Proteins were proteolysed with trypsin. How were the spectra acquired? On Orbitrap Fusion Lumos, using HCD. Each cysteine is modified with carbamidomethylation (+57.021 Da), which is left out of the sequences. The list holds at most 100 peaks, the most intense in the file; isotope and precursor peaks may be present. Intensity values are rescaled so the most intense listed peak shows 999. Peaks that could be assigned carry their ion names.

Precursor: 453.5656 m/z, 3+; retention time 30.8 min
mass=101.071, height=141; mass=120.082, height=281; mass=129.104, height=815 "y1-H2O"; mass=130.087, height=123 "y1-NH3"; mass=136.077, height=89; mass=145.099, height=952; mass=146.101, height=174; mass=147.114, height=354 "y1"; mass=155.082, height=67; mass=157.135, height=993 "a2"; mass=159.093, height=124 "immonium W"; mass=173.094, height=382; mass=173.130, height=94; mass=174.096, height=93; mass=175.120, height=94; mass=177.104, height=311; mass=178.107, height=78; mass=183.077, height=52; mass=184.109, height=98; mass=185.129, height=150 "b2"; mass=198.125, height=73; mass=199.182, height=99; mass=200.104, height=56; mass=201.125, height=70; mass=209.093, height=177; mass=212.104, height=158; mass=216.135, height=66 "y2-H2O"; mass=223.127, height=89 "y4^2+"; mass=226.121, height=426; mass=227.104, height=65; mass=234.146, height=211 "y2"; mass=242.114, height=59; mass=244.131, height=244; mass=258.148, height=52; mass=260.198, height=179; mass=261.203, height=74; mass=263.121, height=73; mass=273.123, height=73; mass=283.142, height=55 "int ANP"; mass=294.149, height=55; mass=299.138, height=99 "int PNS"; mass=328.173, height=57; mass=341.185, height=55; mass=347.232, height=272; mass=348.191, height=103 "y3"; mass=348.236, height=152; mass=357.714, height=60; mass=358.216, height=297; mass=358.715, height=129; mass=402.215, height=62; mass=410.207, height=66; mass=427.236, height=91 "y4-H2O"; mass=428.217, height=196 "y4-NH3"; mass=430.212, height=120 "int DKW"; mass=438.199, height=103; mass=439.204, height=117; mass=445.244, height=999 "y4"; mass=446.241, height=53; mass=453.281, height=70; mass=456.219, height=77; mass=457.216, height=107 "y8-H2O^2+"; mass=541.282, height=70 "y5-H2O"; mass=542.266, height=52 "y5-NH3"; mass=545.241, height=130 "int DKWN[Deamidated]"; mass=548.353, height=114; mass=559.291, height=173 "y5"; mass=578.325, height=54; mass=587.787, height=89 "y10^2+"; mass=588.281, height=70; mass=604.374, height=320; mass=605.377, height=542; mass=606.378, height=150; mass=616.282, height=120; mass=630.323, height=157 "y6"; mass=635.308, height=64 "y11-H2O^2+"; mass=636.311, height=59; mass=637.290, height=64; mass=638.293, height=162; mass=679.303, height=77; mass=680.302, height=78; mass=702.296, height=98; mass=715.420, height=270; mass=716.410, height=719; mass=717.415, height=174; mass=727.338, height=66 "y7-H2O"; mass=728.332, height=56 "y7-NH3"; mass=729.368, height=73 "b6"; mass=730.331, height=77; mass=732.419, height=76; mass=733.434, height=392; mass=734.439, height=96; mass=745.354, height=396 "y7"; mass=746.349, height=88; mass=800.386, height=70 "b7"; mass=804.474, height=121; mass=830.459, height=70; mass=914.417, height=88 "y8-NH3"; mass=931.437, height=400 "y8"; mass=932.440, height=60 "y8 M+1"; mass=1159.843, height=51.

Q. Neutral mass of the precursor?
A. Neutral mass: 1357.675 Da; formula: (m/z − 1.00728) × 3.

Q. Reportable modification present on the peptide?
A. Yes, deamidation on N6.

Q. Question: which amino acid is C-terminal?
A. Lysine, written K.

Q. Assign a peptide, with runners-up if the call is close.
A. {"AIDKWN[Deamidated]ANPNSK": "secure"}

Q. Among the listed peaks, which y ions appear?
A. y1, y2, y3, y4, y5, y6, y7, y8 and y10.

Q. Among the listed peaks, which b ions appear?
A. b2, b6 and b7.

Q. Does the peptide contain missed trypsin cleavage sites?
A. The peptide has 1, after K4.

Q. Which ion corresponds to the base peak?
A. The signal at m/z 445.244 corresponds to y4, namely the last 4 residues (PNSK), charge 1+.